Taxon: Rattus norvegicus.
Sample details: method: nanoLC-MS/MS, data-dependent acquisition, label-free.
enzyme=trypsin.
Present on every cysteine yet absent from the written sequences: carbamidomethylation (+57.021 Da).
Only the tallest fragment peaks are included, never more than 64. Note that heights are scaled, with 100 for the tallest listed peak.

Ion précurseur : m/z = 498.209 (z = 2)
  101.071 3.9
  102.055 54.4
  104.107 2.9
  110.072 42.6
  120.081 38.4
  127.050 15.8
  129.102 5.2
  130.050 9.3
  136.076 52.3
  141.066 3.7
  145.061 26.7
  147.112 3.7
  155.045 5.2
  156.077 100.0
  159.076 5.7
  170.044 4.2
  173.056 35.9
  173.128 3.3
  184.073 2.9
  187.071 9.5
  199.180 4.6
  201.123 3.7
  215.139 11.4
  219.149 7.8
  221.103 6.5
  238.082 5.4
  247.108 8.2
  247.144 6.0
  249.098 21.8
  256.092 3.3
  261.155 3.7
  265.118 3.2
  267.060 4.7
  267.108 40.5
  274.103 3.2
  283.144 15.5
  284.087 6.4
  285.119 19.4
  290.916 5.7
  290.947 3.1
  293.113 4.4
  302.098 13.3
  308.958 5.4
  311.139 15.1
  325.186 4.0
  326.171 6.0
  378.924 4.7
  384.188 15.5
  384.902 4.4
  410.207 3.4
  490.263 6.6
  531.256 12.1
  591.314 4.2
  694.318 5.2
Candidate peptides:
#1 DGEYFVEH - 0.99
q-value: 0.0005
Protein's organism: Rattus norvegicus
Peak assignments: 102.055 Imm-E, 110.072 Imm-H, 120.081 Imm-F, 136.076 Imm-Y, 145.061 a2, 155.045 b2-18, 156.077 y1, 159.076 internal GE-28, 173.056 b2, 187.071 internal GE, 219.149 internal FV-28, 247.144 internal FV, 265.118 internal EY-28, 267.108 y2-18, 274.103 a3, 283.144 internal YF-28, 284.087 b3-18, 285.119 y2, 293.113 internal EY, 302.098 b3, 311.139 internal YF, 384.188 y3, 410.207 internal YFV, 531.256 y4, 694.318 y5